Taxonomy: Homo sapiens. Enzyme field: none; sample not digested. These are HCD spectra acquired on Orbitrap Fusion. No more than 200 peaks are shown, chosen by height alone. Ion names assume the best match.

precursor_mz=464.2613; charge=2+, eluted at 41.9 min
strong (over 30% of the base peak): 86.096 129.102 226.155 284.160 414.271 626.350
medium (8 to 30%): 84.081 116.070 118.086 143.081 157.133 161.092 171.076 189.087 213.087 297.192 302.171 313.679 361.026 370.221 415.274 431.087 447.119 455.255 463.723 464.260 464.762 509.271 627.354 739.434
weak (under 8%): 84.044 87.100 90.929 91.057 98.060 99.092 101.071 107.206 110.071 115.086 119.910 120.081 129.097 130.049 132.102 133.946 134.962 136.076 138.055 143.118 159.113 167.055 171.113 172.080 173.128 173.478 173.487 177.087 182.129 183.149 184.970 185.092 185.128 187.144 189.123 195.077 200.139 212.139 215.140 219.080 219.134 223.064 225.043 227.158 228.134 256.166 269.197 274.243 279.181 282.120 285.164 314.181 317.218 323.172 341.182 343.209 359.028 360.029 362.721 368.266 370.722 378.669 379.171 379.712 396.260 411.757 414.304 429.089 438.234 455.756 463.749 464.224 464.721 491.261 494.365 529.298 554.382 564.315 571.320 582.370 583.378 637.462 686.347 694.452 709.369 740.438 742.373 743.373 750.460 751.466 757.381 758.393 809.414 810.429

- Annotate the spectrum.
  y6 = 626.350; immonium L/I = 86.096; y4 = 414.271; b3-H2O = 284.160; int PK = 226.155; precursor(2+) = 464.260; y6 iso1 = 627.354; b2-H2O = 171.076; y7(2+) = 370.221; b2 = 189.087; y6(2+) = 313.679; y7 = 739.434; int PKA = 297.192; a2 = 161.092; immonium K-NH3 = 84.081; precursor(2+) iso1 = 464.762; precursor-H2O(2+) = 455.255; b3 = 302.171; y1 = 118.086; int PD = 213.087; y4 iso1 = 415.274; int PDPKA = 509.271; y7(2+) iso1 = 370.722; y7 iso1 = 740.438; y3 = 317.218; int PD-CO = 185.092; b3-H2O iso1 = 285.164; y6(2+) iso1 = 314.181; y5 = 529.298; int PK iso1 = 227.158; y2-H2O = 171.113; b8 = 810.429; int PDPK = 438.234; immonium L/I iso1 = 87.100; int TL-CO = 187.144; int DPK = 341.182; precursor-H2O(2+) iso1 = 455.756; y4-H2O = 396.260; int KA = 200.139; int TL = 215.140; y2 = 189.123; b2-H2O iso1 = 172.080

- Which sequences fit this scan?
  #1 STLPDPKAV 0.99

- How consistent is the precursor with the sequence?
  We calculate m/z 464.2609, so the error is +0.8 ppm.